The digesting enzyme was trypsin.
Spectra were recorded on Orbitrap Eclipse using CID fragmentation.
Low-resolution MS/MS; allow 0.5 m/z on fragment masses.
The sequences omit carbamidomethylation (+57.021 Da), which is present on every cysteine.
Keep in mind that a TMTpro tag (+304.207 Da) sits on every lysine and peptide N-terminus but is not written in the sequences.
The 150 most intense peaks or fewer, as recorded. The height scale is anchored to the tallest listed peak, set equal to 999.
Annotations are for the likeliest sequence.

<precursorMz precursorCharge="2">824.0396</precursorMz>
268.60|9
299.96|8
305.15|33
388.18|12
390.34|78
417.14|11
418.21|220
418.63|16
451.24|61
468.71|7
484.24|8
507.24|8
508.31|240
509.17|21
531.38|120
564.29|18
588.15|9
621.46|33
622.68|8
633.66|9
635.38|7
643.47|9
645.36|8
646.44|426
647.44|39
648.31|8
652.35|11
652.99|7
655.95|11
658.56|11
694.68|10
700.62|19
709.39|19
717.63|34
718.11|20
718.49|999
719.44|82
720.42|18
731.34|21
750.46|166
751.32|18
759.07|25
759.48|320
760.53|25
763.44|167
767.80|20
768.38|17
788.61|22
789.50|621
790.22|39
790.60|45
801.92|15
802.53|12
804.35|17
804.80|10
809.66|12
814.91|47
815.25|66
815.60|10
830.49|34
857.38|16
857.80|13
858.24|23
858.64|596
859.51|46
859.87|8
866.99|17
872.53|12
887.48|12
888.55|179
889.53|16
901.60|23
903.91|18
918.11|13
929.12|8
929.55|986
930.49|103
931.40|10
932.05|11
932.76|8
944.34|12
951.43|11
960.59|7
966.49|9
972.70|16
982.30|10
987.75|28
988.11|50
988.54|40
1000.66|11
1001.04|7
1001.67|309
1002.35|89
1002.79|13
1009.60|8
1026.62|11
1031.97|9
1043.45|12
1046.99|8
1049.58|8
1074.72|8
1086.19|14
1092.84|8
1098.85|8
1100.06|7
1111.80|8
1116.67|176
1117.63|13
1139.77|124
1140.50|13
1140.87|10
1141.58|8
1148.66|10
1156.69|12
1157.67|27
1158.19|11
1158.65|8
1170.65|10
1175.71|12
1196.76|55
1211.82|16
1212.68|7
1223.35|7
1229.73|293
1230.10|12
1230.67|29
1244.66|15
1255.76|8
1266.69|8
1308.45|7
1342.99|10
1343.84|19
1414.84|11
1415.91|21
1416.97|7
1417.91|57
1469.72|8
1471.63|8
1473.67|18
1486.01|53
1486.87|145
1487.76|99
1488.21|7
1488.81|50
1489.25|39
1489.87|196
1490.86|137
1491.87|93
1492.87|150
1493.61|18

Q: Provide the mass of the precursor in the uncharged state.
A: 1646.065 Da, i.e. (m/z − 1.00728) × 2.

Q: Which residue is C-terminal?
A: Lysine, i.e. K.

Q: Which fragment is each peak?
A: [(390.34, "a(1)"), (418.21, "b(1)"), (451.24, "y(1)"), (508.31, "y(2)"), (509.17, "y(2) isotope"), (531.38, "b(2)"), (621.46, "y(3)"), (646.44, "b(3)"), (647.44, "b(3) isotope"), (718.49, "y(4)"), (719.44, "y(4) isotope"), (759.48, "b(4)"), (760.53, "b(4) isotope"), (789.50, "y(5)"), (815.25, "p-H2O²⁺"), (830.49, "a(5)"), (858.64, "b(5)"), (859.51, "b(5) isotope"), (888.55, "y(6)"), (889.53, "y(6) isotope"), (901.60, "a(6)"), (929.55, "b(6)"), (930.49, "b(6) isotope"), (1001.67, "y(7)"), (1116.67, "y(8)"), (1117.63, "y(8) isotope"), (1139.77, "b(8)"), (1196.76, "b(9)"), (1229.73, "y(9)")]

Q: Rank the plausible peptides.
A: {"IIDLVAPIGK": "high, 99%"}

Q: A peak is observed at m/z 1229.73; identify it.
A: It is y(9) at m/z 1229.73: the last 9 residues (IDLVAPIGK), charge 1+.

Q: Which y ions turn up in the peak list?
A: y1, y2, y3, y4, y5, y6, y7, y8 and y9.

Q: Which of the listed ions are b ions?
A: b1, b2, b3, b4, b5, b6, b8 and b9.